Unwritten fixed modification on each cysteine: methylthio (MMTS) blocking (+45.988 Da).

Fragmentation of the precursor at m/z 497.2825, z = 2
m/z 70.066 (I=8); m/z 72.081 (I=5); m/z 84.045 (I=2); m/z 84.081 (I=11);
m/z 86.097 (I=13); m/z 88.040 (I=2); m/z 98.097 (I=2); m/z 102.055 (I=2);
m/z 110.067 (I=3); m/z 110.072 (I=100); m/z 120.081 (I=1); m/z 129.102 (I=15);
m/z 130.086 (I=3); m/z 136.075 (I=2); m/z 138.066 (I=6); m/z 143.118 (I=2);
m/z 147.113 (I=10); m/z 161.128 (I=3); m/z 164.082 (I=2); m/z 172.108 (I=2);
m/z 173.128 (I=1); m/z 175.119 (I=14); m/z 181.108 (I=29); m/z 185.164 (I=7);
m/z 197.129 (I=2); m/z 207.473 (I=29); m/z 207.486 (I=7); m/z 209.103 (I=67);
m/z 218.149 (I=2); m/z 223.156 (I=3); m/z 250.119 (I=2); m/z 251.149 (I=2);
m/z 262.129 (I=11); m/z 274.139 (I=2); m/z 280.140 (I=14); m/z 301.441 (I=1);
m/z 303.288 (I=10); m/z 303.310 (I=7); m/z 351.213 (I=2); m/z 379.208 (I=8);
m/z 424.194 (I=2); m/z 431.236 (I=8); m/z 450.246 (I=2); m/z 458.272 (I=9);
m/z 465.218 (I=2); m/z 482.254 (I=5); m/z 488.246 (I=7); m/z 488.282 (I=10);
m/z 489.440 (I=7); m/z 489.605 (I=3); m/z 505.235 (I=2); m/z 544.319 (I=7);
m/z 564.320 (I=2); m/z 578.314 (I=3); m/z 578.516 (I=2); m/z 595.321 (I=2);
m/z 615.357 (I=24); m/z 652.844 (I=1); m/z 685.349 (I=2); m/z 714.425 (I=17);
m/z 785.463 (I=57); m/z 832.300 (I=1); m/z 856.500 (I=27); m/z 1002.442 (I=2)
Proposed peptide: HAAVALGQAR
Match confidence: 99%
Calculated mass: 992.5516 Da | Precursor mass error: -1.1 ppm | Matched intensity: 68% | Backbone bonds with an ion: 7 of 9 | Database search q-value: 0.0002 | Protein: Histone-lysine N-methyltransferase 2B (Kmt2b, O08550) | Measured neutral mass: 992.550 Da
Peak identities: 110.072 [Imm-H], 209.103 [b2], 785.463 [y8], 181.108 [a2], 856.500 [y9], 615.357 [y6], 714.425 [y7], 280.140 [b3], 175.119 [y1], 86.097 [Imm-L/I], 262.129 [b3-H2O], 488.282 [precursor-H2O²⁺], 379.208 [b4], 431.236 [y4], 544.319 [y5], 72.081 [Imm-V], 84.045 [Imm-Q-NH3], 351.213 [a4], 450.246 [b5]

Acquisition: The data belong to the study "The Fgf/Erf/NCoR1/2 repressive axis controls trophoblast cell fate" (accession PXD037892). Derived from Mus musculus. The sample: strain: TSGFP trophoblast stem cell line; material: trophoblast stem cells; genotype: Tbl1x-3xFlag overexpression; treatment: PD0325901; dose: 3 µM; extract: anti-FLAG co-immunoprecipitation of nuclear extract, on-bead digest; method: Q Exactive HF. Protein digestion was performed with trypsin. The fragmentation method was HCD.